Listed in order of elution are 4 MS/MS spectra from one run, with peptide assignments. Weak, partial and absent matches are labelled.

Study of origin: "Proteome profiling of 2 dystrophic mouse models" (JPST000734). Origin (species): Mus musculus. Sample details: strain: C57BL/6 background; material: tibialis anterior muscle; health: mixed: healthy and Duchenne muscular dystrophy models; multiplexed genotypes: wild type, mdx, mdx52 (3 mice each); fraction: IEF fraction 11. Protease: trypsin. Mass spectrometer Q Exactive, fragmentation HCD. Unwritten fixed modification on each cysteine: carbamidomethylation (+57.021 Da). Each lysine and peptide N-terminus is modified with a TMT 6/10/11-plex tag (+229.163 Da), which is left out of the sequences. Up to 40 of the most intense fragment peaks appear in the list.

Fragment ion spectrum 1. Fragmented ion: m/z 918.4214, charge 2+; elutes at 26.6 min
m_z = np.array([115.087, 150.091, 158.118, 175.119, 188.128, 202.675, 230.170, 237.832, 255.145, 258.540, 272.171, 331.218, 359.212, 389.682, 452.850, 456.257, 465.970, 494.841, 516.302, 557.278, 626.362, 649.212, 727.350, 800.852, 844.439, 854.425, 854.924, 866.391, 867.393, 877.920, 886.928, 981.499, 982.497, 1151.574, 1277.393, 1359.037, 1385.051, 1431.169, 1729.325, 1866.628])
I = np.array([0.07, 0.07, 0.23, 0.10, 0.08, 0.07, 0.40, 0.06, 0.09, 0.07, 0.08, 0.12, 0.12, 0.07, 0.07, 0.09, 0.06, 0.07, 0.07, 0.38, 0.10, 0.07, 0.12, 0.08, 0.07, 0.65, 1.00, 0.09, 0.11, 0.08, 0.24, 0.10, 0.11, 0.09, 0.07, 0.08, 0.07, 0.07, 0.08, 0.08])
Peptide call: EM(ox)DM(ox)SPEEVAPSPR
Certainty: very likely, 85%
Modified residues: oxidation on M2 and oxidation on M4
Calculated monoisotopic mass: 1834.8280 Da
Order not fixed by the main ion series: M2-S5, P6-E8, V9-A10, P11-S12
Annotated peaks: 230.170 (cleaved tag) | 557.278 (b3-CH4SO) | 331.218 (a1) | 359.212 (b1) | 982.497 (y9 M+1) | 175.119 (y1) | 981.499 (y9) | 626.362 (y6) | 456.257 (y4) | 255.145 (y2-NH3) | 1151.574 (y11-CH4SO) | 272.171 (y2)

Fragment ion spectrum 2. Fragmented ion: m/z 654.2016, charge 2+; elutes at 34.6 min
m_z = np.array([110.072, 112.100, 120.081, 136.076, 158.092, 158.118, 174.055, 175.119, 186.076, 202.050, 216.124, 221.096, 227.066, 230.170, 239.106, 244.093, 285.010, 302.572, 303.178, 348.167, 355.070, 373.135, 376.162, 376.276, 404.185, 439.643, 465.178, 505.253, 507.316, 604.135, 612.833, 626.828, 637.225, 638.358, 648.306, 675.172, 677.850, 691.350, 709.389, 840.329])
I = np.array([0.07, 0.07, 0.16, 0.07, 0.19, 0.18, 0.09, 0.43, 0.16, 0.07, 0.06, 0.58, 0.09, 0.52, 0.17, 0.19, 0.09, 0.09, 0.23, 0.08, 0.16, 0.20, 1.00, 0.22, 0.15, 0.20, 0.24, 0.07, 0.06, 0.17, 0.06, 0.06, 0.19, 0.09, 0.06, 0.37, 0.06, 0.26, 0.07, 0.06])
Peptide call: no reliable match

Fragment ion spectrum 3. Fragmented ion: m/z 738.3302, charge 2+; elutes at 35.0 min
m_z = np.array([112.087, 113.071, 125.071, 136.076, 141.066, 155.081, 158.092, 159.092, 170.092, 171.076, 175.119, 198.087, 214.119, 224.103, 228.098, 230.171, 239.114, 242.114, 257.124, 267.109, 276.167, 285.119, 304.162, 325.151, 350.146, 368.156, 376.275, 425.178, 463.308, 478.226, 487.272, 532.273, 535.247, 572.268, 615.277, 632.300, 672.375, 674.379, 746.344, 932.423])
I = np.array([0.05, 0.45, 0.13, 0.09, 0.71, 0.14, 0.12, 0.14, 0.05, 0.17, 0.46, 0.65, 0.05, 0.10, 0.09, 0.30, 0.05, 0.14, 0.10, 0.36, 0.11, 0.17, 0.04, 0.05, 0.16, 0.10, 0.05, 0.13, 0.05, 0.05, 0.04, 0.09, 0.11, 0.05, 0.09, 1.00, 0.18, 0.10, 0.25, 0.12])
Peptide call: not identified

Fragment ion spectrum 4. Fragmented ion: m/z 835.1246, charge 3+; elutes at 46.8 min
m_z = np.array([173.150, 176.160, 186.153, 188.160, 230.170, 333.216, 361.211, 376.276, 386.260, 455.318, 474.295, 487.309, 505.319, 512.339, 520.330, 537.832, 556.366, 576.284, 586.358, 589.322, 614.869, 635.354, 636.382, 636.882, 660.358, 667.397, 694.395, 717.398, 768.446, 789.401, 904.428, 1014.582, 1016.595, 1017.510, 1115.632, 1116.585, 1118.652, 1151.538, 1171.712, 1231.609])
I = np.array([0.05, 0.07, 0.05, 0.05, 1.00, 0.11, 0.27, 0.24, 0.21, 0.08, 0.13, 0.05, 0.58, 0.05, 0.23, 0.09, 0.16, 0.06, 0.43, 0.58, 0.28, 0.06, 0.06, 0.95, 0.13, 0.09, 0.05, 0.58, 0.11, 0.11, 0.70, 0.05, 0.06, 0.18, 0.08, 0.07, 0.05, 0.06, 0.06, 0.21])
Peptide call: unidentified